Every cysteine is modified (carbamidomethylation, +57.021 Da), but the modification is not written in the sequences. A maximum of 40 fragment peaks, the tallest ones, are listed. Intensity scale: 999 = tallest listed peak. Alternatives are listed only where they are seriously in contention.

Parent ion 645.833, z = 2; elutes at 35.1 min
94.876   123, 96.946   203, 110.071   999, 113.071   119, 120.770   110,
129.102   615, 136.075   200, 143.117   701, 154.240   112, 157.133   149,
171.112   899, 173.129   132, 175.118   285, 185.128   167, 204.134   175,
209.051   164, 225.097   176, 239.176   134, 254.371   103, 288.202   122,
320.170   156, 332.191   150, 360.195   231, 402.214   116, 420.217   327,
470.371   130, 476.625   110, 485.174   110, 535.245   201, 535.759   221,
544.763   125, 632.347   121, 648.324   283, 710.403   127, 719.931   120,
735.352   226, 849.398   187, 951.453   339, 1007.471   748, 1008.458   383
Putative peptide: VAIGTNSLDSSAR
How sure: 99%
Cleavages seen: 8 of 12
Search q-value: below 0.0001
Source protein: NADH-quinone oxidoreductase (nuoG, A0A0K2G7Z6)
Protein positions: 339-351
Protein's organism: Nitrospira moscoviensis
Marked peaks: {"143.117": "a2", "171.112": "b2", "175.118": "y1", "402.214": "y4-18", "420.217": "y4", "535.245": "y5", "648.324": "y6", "735.352": "y7", "849.398": "y8", "1007.471": "y10"}

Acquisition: The sample material stems from Nitrospira moscoviensis. Recorded for this sample: run type: fraction series; strain: M-1; genome: NZ_CP011801.1; material: cells; medium: NOB mineral salts medium with nitrite; setting: membrane bioreactor, steady state; extract: soluble protein fraction, high pH reversed-phase fractionated; fraction: high pH fraction 8. The protein sample was treated with trypsin for digestion. For these measurements the instrument was Q Exactive.